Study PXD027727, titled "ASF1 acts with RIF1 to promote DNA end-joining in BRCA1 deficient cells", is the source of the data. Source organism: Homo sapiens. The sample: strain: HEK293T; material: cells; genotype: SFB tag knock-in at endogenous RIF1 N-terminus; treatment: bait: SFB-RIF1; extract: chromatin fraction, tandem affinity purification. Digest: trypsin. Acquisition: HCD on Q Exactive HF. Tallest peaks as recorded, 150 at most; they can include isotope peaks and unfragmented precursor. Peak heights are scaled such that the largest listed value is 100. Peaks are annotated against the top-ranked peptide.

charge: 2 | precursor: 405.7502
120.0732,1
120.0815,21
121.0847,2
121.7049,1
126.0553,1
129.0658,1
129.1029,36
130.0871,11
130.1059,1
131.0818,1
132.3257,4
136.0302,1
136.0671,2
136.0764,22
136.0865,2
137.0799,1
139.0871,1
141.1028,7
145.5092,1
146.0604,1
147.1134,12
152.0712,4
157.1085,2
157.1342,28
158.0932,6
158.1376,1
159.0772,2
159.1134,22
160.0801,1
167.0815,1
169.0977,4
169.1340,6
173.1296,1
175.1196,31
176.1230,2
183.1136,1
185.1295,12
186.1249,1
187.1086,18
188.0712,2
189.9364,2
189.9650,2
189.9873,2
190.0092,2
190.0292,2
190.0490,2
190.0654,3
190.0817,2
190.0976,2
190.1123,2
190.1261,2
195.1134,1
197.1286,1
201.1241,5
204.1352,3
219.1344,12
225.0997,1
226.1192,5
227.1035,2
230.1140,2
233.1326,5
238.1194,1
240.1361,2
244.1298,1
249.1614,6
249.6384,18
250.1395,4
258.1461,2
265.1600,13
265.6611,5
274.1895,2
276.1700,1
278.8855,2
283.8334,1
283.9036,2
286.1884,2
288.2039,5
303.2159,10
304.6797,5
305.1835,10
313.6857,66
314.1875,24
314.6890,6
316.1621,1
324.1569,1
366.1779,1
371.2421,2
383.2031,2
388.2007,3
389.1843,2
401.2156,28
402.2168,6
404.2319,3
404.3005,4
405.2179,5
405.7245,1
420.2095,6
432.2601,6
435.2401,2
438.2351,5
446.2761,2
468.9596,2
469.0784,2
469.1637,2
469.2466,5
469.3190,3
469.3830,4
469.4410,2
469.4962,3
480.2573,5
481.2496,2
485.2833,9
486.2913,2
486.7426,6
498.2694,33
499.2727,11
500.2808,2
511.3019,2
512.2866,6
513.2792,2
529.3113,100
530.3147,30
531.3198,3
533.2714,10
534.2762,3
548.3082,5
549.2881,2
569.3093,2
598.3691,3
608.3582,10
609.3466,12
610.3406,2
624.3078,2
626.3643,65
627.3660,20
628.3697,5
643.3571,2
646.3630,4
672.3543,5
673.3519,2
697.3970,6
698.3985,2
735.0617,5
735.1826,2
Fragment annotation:
ion	m/z
y1 +K	147.1134
y2 +G	204.1352
y4 +FF	498.2694
y4++	249.6384
y5 +K	626.3643
y5++	313.6857
y6 +A	697.3970
b2 +IA	185.1295
y1-H2O	129.1029
y1-NH3	130.0871
y2-H2O	186.1249
y2-NH3	187.1086
y4-H2O	480.2573
y4-NH3	481.2496
y5-NH3	609.3466
b6-H2O	646.3630
a2	157.1342
imm. F	120.0815
imm. F iso1	121.0847
y1-H2O iso1	130.1059
a2 iso1	158.1376
y4++ iso1	250.1395
y5++ iso1	314.1875
y5++ iso2	314.6890
y4 iso1	499.2727
y4 iso2	500.2808
y5 iso1	627.3660
y5 iso2	628.3697
y6 iso1	698.3985
Best match: IAKFFGK (high, 90%)
Modifications: none | Molecular formula: C41H63N9O8 | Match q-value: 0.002 | From protein: Heat shock protein 105 kDa (HSPH1, Q92598) | Taxon: Homo sapiens